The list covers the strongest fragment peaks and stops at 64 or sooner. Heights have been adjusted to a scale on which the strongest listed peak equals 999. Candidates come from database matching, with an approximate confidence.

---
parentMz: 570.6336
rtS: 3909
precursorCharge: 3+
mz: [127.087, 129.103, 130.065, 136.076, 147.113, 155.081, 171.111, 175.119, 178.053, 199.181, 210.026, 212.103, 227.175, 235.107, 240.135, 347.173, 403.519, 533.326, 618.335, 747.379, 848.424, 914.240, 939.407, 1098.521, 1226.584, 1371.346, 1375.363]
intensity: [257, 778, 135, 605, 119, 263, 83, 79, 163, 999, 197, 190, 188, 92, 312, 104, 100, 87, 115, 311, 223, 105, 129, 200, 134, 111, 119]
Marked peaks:
ion	m/z
y1	147.113
y4	618.335
y5	747.379
y6	848.424
y8	1098.521
y9	1226.584
b2	227.175
y1-H2O	129.103
a2	199.181
imm. Y	136.076
Candidates: {"LLEKQSYTEERWK": "99%"}
Mods: none
Molecular formula: C77H120N20O24
Precursor error: +0.3 ppm
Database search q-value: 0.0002
Protein's organism: Leishmania tarentolae
Neutral mass: 1708.879 Da
Order taken from the database: E3-K4, S6-Y7, E10-W12

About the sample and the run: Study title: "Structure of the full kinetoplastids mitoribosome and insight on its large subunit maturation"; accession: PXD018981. Species listed for the study: Leishmania tarentolae and Trypanosoma cruzi cruzi. The digestion used trypsin. Instrument | Q Exactive.